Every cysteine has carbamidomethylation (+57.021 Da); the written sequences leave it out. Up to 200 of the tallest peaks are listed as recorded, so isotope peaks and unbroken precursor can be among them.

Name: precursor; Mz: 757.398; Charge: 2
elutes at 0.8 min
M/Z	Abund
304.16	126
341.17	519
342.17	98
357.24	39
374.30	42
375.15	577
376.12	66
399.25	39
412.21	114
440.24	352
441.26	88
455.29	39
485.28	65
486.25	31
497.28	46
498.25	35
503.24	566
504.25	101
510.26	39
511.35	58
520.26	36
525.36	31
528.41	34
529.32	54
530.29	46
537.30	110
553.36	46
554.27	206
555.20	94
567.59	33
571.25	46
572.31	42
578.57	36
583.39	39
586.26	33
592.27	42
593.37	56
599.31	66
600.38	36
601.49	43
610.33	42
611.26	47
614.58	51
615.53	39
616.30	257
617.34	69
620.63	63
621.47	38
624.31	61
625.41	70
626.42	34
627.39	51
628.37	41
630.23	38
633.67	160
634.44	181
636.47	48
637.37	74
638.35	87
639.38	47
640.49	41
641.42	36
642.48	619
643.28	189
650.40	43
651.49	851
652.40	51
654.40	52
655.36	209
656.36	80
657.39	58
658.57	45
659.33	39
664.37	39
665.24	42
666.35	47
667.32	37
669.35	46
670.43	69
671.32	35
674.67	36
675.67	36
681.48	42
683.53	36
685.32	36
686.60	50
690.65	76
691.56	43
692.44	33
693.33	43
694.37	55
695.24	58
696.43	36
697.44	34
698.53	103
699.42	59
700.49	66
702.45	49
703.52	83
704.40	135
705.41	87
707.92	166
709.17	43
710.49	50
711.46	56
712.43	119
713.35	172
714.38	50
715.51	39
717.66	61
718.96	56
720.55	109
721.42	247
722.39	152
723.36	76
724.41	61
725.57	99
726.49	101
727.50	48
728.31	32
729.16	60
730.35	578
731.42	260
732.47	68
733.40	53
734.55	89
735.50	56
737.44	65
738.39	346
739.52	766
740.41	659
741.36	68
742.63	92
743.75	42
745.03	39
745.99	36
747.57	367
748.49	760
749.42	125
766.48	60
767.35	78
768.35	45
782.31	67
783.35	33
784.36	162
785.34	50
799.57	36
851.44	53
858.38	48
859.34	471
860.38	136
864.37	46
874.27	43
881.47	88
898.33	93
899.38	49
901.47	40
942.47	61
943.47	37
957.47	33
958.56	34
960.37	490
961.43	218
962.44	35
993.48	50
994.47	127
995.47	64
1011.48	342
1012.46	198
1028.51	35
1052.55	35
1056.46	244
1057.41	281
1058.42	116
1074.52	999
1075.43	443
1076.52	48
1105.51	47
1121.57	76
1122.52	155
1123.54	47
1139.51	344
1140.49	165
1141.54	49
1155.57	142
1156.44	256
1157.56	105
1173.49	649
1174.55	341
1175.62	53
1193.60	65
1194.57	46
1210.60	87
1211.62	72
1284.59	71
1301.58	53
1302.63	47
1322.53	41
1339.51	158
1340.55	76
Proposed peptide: VLQVNTENLQAER (prob. 99%)
Mods: none | Explained intensity: 57% | Bonds covered: 12 of 12 | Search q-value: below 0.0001 | Stretches of unproven order: none
Assigned peaks: 304.16 (y2), 375.15 (y3), 503.24 (y4), 616.30 (y5), 730.35 (y6), 859.34 (y7), 960.37 (y8), 1074.52 (y9), 1173.49 (y10), 1301.58 (y11), 651.49 (y11^2+), 707.92 (y12^2+), 341.17 (b3), 440.24 (b4), 554.27 (b5), 655.36 (b6), 784.36 (b7), 898.33 (b8), 1011.48 (b9), 1139.51 (b10), 1210.60 (b11), 1339.51 (b12), 599.31 (y5-NH3), 713.35 (y6-NH3), 1056.46 (y9-H2O), 1057.41 (y9-NH3), 1155.57 (y10-H2O), 1284.59 (y11-NH3), 537.30 (b5-NH3), 638.35 (b6-NH3), 767.35 (b7-NH3), 881.47 (b8-NH3), 993.48 (b9-H2O), 994.47 (b9-NH3), 1121.57 (b10-H2O), 1122.52 (b10-NH3), 1193.60 (b11-NH3), 412.21 (a4), 748.49 (precursor-H2O^2+), 376.12 (y3 isotope), 441.26 (b4 isotope), 504.25 (y4 isotope), 555.20 (b5 isotope), 617.34 (y5 isotope), 639.38 (b6-NH3 isotope), 656.36 (b6 isotope), 714.38 (y6-NH3 isotope), 731.42 (y6 isotope), 768.35 (b7-NH3 isotope), 785.34 (b7 isotope), 860.38 (y7 isotope), 899.38 (b8 isotope), 961.43 (y8 isotope), 995.47 (b9-NH3 isotope), 1012.46 (b9 isotope), 1058.42 (y9-NH3 isotope), 1075.43 (y9 isotope), 1123.54 (b10-NH3 isotope), 1140.49 (b10 isotope), 1174.55 (y10 isotope), 1194.57 (b11-NH3 isotope), 1211.62 (b11 isotope), 1302.63 (y11 isotope), 1340.55 (b12 isotope)

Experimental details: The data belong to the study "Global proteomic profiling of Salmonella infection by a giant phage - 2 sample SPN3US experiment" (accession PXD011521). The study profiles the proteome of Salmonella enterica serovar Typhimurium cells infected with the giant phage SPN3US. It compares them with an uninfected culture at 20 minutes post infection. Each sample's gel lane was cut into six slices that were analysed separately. The peptides result from digestion with trypsin. Spectra from LTQ Orbitrap Velos. The fragment scans are low resolution (about ±0.5 m/z).